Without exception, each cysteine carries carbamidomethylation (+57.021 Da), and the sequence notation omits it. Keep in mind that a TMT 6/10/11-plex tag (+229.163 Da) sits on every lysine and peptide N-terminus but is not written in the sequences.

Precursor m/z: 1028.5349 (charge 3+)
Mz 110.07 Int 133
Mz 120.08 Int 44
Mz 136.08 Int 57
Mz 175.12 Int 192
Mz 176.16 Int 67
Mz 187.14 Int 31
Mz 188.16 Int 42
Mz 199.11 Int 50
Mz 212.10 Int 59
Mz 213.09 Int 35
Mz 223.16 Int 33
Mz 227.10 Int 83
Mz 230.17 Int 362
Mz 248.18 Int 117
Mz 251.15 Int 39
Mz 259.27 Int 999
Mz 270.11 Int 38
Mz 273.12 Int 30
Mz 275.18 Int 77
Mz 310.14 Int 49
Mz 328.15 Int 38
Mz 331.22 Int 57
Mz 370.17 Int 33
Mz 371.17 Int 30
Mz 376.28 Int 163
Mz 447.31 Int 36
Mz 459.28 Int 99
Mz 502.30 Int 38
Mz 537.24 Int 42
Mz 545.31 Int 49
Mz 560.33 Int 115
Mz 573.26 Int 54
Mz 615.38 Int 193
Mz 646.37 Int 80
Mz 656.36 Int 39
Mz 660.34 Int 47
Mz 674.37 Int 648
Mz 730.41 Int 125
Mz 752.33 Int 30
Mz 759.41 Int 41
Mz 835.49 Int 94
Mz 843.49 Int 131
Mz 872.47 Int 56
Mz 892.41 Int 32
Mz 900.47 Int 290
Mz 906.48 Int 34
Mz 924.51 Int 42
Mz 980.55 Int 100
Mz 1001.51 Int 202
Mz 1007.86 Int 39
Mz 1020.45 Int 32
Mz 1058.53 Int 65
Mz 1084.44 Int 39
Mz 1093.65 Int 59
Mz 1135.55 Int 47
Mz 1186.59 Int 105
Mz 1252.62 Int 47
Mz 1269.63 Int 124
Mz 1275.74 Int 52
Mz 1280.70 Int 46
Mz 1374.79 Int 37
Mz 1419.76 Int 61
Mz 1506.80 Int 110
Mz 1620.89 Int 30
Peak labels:
175.12: y(1) +R
502.30: y(4) +IVD
615.38: y(5) +I
730.41: y(6) +D
843.49: y(7) +L
980.55: y(8) +H
1093.65: y(9) +L
331.22: b(1) +T
459.28: b(2) +Q
560.33: b(3) +T
674.37: b(4) +N
900.47: b(6) +PE
1001.51: b(7) +T
1058.53: b(8) +G
1186.59: b(9) +Q
273.12: y(2)-17
1419.76: y(13)-64
1506.80: y(14)-64
656.36: b(4)-18
1269.63: b(10)-18
646.37: a(4)
872.47: a(6)
199.11: int. PE-28
212.10: int. NP
223.16: int. LH-28
227.10: int. PE
251.15: int. LH
310.14: int. PET-18
328.15: int. PET
110.07: imm. H
230.17: whole tag
Top hit: TQTNPETGQTIISGM(+15.99)GELHLDIIVDR (high, 99%)
Modified residues: oxidation on M15
Elemental formula: C128[13C]4H220N35[15N]O46S
Monoisotopic mass: 3082.5808 Da
Bond coverage: 15 of 25
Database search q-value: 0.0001
Protein match: Elongation factor G (fusA, P80868)
Position in protein: 438-463
Organism: Bacillus subtilis
Order not fixed by the main ion series: P5-E6, T10-E17, I23-D25

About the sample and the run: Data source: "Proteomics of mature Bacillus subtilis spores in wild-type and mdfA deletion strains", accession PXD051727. The material is from Bacillus subtilis PY79. Experimental condition: strain: PY79; material: mature spores; extract: high pH reversed-phase peptide fraction; fraction: 3. Proteins were proteolysed with trypsin. The mass spectrometer was Orbitrap Fusion.